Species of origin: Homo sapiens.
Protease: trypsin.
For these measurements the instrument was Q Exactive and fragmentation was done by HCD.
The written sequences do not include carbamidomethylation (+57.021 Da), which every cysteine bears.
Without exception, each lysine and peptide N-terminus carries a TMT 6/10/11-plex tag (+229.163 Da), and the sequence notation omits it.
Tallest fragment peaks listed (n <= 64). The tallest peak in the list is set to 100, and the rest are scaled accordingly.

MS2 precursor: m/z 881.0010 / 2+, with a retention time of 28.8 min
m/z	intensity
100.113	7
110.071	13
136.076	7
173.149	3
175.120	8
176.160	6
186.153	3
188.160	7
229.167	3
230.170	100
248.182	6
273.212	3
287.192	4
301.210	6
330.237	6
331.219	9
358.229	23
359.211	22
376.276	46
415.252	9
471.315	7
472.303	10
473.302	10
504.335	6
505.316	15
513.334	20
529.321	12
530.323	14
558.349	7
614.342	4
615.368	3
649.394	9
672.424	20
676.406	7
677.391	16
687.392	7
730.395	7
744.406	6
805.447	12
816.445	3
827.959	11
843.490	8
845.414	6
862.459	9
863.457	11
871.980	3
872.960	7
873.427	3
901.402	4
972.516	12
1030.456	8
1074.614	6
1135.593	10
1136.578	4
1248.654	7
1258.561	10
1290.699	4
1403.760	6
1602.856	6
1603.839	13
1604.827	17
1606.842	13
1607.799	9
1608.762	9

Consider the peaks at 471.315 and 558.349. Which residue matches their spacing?
Measured gap 87.034 versus residue mass 87.032: a match to serine (S).

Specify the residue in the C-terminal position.
Lysine [K].

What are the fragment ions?
mz,ion
110.07,immonium H
136.08,immonium Y
230.17,intact tag
330.24,a1
358.23,b1
376.28,y1
471.32,b2
513.33,y2
558.35,b3
687.39,b4
744.41,b5
843.49,b6
871.98,p-H2O^2
972.52,b7
1074.61,y7
1135.59,b8
1248.65,b9
1290.70,y9
1403.76,y10

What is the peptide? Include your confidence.
* QISEGVEYIHK, secure, 99%

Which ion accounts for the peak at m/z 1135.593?
What appears at m/z 1135.593 is b8, namely the first 8 residues (QISEGVEY), charge 1+.